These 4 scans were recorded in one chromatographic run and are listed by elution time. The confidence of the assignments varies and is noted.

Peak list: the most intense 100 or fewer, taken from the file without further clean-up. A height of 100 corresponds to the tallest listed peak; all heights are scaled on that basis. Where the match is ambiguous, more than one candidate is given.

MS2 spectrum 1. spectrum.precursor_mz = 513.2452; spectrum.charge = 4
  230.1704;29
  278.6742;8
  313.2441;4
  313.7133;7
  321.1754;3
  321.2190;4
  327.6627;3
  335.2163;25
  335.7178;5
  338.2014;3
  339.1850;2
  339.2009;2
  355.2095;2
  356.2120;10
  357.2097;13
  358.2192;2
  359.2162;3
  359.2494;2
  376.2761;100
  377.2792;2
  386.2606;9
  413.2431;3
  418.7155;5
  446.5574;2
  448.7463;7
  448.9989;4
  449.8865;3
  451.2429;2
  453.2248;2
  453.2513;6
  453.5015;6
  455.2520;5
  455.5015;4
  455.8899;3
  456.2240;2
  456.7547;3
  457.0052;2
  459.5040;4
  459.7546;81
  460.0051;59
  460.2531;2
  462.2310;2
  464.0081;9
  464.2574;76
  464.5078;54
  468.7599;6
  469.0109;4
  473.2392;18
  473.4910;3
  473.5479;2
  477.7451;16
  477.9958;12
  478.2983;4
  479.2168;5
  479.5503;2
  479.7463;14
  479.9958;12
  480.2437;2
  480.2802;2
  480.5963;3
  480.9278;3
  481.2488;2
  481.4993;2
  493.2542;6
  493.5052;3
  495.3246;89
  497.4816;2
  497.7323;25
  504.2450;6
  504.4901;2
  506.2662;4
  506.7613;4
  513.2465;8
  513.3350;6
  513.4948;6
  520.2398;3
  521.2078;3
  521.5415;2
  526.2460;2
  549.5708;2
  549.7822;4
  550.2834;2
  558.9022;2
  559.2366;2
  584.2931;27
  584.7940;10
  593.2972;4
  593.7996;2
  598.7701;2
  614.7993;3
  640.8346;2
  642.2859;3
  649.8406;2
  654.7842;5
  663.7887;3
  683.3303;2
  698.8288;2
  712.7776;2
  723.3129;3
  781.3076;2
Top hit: [TMT6plex]-RTS[Phospho]ISS[Phospho]QC[Carbamidomethyl]DHIK[TMT6plex], probability 0.70 or [TMT6plex]-RT[Phospho]SISS[Phospho]QC[Carbamidomethyl]DHIK[TMT6plex], probability 0.15 or [TMT6plex]-RTS[Phospho]IS[Phospho]SQC[Carbamidomethyl]DHIK[TMT6plex], probability 0.10
These differ only in where the modification sits.
Organism: Plasmodium falciparum
Interpreted peaks under the best match:
m/z 376.2761: y(1)+
m/z 230.1704: intact tag
m/z 335.2163: b(4)-H3PO4++
m/z 513.2465: precursor++++
m/z 278.6742: b(3)-H3PO4++
m/z 313.7133: y(3)++
m/z 513.4948: precursor++++ M+1
m/z 418.7155: b(5)-H2O++
m/z 335.7178: b(4)-H3PO4++ M+1
m/z 593.2972: y(8)-H3PO4++
m/z 549.7822: y(7)-H3PO4++
m/z 506.7613: y(6)-NH3++
m/z 506.2662: y(6)-H2O++
m/z 521.2078: b(10)+++
m/z 327.6627: b(3)++
m/z 663.7887: b(9)-H3PO4++
m/z 642.2859: y(8)++
m/z 377.2792: y(1)+ M+1
m/z 558.9022: b(11)+++
m/z 521.5415: b(10)+++ M+1
m/z 712.7776: b(9)++
m/z 781.3076: b(10)++
m/z 698.8288: y(9)++
m/z 598.7701: y(7)++
m/z 462.2310: b(6)-H3PO4++
m/z 550.2834: y(7)-H3PO4++ M+1
m/z 593.7996: y(8)-H3PO4++ M+1
m/z 451.2429: y(5)++
m/z 559.2366: b(11)+++ M+1
m/z 359.2494: y(1)-NH3+
m/z 649.8406: y(9)-H3PO4++

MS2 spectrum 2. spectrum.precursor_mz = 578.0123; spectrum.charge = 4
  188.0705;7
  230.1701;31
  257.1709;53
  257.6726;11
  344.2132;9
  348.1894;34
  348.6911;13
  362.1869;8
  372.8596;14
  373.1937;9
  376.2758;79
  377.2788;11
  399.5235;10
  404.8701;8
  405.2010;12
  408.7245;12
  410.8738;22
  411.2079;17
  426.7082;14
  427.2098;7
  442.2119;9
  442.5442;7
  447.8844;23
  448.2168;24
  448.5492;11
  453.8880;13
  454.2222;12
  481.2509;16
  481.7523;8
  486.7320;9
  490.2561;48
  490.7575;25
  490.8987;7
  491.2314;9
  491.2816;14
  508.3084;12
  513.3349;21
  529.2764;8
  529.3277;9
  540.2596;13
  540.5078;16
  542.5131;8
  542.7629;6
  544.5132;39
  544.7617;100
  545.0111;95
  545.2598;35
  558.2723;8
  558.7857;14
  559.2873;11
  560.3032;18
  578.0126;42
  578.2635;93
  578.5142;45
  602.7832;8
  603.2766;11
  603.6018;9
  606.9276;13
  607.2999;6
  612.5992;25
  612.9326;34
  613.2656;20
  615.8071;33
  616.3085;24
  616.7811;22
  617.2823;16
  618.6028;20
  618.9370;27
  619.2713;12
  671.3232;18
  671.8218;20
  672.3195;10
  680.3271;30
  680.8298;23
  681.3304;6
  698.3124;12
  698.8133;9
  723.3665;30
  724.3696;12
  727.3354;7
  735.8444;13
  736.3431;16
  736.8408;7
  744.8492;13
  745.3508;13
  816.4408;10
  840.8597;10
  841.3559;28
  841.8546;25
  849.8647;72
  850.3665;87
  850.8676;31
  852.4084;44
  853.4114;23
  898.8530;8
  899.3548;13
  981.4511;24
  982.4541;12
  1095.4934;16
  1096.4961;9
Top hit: [TMT6plex]-NFS[Phospho]YEENHYSTDHK[TMT6plex], probability 0.99
Molecular formula: C93[13C]8H144N23[15N]2O35P; Organism: Plasmodium falciparum
Interpreted peaks:
m/z 578.2635: precursor++++ M+1
m/z 850.3665: b(12)-H3PO4++ M+1
m/z 376.2758: y(1)+
m/z 849.8647: b(12)-H3PO4++
m/z 257.1709: y(2)++
m/z 490.2561: y(6)++
m/z 578.5142: precursor++++ M+2
m/z 852.4084: b(5)-H3PO4+
m/z 578.0126: precursor++++
m/z 615.8071: y(8)++
m/z 850.8676: b(12)-H3PO4++ M+2
m/z 230.1701: intact tag
m/z 680.3271: y(9)++
m/z 723.3665: b(4)-H3PO4+
m/z 490.7575: y(6)++ M+1
m/z 981.4511: b(6)-H3PO4+
m/z 616.3085: y(8)++ M+1
m/z 853.4114: b(5)-H3PO4+ M+1
m/z 680.8298: y(9)++ M+1
m/z 616.7811: b(8)-H3PO4++
m/z 410.8738: y(8)+++
m/z 513.3349: y(2)+
m/z 671.8218: y(9)-NH3++
m/z 671.3232: y(9)-H2O++
m/z 560.3032: b(3)-H3PO4+
m/z 411.2079: y(8)+++ M+1
m/z 617.2823: b(8)-H3PO4++ M+1
m/z 481.2509: y(6)-H2O++
m/z 736.3431: y(10)-NH3++
m/z 1095.4934: b(7)-H3PO4+
m/z 372.8596: y(7)+++
m/z 558.7857: y(7)++
m/z 491.2816: b(2)+
m/z 899.3548: b(12)++ M+1
m/z 453.8880: y(9)+++
m/z 745.3508: y(10)++ M+1
m/z 735.8444: y(10)-H2O++
m/z 606.9276: y(12)+++
m/z 744.8492: y(10)++
m/z 408.7245: y(5)++
m/z 698.3124: b(9)-H3PO4++
m/z 454.2222: y(9)+++ M+1
m/z 982.4541: b(6)-H3PO4+ M+1
m/z 724.3696: b(4)-H3PO4+ M+1
m/z 559.2873: y(7)++ M+1
m/z 257.6726: y(2)++ M+1
m/z 377.2788: y(1)+ M+1
m/z 816.4408: y(5)+
m/z 672.3195: y(9)-NH3++ M+1
m/z 1096.4961: b(7)-H3PO4+ M+1
m/z 373.1937: y(7)+++ M+1
m/z 698.8133: b(9)-H3PO4++ M+1
m/z 344.2132: b(1)+
m/z 898.8530: b(12)++
m/z 481.7523: y(6)-H2O++ M+1
m/z 736.8408: y(10)-NH3++ M+1
m/z 681.3304: y(9)++ M+2
m/z 607.2999: y(8)-NH3++

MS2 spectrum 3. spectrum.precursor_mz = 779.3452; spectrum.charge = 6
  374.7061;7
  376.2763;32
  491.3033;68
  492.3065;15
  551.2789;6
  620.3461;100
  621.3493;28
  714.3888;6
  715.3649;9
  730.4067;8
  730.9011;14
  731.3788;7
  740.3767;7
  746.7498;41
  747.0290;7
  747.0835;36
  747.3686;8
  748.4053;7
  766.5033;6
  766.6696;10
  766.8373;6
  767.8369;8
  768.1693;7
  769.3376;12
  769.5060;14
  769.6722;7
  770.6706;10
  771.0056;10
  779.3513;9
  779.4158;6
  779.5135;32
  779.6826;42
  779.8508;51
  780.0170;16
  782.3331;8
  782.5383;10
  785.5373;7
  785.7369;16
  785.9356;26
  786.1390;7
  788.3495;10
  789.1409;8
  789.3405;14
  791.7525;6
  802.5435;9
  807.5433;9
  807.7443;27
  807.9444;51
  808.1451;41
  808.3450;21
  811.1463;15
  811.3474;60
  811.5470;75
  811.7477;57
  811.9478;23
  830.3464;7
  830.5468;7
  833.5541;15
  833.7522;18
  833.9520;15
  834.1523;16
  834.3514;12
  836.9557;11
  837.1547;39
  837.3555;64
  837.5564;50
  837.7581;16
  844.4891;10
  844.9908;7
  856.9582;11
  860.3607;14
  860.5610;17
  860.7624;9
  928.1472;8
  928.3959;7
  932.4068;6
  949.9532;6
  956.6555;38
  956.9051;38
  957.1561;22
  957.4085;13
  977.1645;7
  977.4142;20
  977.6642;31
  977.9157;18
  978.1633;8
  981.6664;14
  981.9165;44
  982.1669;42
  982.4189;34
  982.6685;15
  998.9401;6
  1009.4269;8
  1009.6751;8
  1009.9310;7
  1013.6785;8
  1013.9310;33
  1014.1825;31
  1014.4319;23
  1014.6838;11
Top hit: [TMT6plex]-SFS[Phospho]YSQQSSHVVSFDGHDEHVEQQEQHSGDNTQEDK[TMT6plex], probability 0.20 or [TMT6plex]-SFSYS[Phospho]QQSSHVVSFDGHDEHVEQQEQHSGDNTQEDK[TMT6plex], probability 0.15 or [TMT6plex]-SFSY[Phospho]SQQSSHVVSFDGHDEHVEQQEQHSGDNTQEDK[TMT6plex], probability 0.10 or another sequence or form, probability 0.55
These differ only in where the modification sits.
Interpreted peaks under the best match:
m/z 620.3461: y(3)+
m/z 491.3033: y(2)+
m/z 779.8508: precursor^6 M+3
m/z 779.6826: precursor^6 M+2
m/z 376.2763: y(1)+
m/z 779.5135: precursor^6 M+1
m/z 621.3493: y(3)+ M+1
m/z 492.3065: y(2)+ M+1
m/z 779.3513: precursor^6
m/z 1009.4269: b(6)+
m/z 731.3788: y(4)-NH3+
m/z 748.4053: y(4)+
m/z 374.7061: y(4)++
m/z 932.4068: b(14)-NH3++

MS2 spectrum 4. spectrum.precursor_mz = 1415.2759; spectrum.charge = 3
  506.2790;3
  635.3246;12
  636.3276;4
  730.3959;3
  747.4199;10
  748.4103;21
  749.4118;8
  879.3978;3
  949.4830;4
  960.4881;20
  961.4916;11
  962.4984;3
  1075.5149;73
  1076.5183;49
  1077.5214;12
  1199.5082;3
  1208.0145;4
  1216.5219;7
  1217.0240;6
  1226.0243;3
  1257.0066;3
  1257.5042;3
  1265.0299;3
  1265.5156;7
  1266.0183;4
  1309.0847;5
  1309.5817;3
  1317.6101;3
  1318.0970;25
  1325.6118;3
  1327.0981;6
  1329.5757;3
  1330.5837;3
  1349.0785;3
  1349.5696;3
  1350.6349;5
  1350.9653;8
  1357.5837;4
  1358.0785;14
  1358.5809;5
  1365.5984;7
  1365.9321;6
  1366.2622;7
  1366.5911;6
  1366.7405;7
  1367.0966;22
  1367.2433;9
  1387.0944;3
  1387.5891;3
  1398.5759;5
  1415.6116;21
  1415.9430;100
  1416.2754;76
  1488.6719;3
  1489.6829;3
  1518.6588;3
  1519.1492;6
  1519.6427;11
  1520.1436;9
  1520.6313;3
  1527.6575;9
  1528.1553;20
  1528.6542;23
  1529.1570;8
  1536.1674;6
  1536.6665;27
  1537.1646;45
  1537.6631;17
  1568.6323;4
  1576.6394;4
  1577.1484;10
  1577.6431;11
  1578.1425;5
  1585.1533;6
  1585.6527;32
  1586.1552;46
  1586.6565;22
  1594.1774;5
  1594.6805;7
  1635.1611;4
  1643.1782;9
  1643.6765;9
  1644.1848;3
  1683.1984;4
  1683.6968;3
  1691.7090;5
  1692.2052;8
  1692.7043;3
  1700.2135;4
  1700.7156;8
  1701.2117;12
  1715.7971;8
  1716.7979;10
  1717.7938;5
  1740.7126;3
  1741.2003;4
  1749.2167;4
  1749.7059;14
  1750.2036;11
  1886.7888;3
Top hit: [TMT6plex]-FEEIPDDPNNSLDNTENSEHMNT[Phospho]NNNSDQNEK[TMT6plex], probability 0.55 or [TMT6plex]-FEEIPDDPNNSLDNT[Phospho]ENSEHMNTNNNSDQNEK[TMT6plex], probability 0.15 or [TMT6plex]-FEEIPDDPNNSLDNTENSEHMNTNNNS[Phospho]DQNEK[TMT6plex], probability 0.15 or [TMT6plex]-FEEIPDDPNNSLDNTENS[Phospho]EHMNTNNNSDQNEK[TMT6plex], probability 0.05
These differ only in where the modification sits.
Organism: Plasmodium falciparum
Interpreted peaks under the best match:
m/z 1075.5149: b(7)+
m/z 1076.5183: b(7)+ M+1
m/z 748.4103: b(4)+
m/z 960.4881: b(6)+
m/z 1749.7059: b(28)++ M+1
m/z 1077.5214: b(7)+ M+2
m/z 635.3246: b(3)+
m/z 1701.2117: b(28)-H3PO4++ M+2
m/z 1750.2036: b(28)++ M+2
m/z 1577.6431: y(25)-NH3++ M+2
m/z 961.4916: b(6)+ M+1
m/z 747.4199: y(4)+
m/z 1577.1484: y(25)-NH3++ M+1
m/z 1716.7979: b(13)+ M+1
m/z 1700.7156: b(28)-H3PO4++ M+1
m/z 1715.7971: b(13)+
m/z 749.4118: b(4)+ M+1
m/z 1536.1674: y(25)-H3PO4++
m/z 1585.1533: y(25)++
m/z 1717.7938: b(13)+ M+2
m/z 1578.1425: y(25)-NH3++ M+3
m/z 1700.2135: b(28)-H3PO4++
m/z 636.3276: b(3)+ M+1
m/z 1749.2167: b(28)++
m/z 1576.6394: y(25)-NH3++
m/z 949.4830: y(6)+
m/z 1488.6719: y(11)-H3PO4+
m/z 506.2790: b(2)+
m/z 962.4984: b(6)+ M+2
m/z 1489.6829: y(11)-H3PO4+ M+1
m/z 730.3959: b(4)-H2O+
m/z 1329.5757: b(21)++

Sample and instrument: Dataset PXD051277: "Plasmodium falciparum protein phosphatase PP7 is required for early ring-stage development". The material is from Plasmodium falciparum 3D7. Enzyme: trypsin. The fragmentation method was CID, and the measurements were made on Orbitrap Eclipse.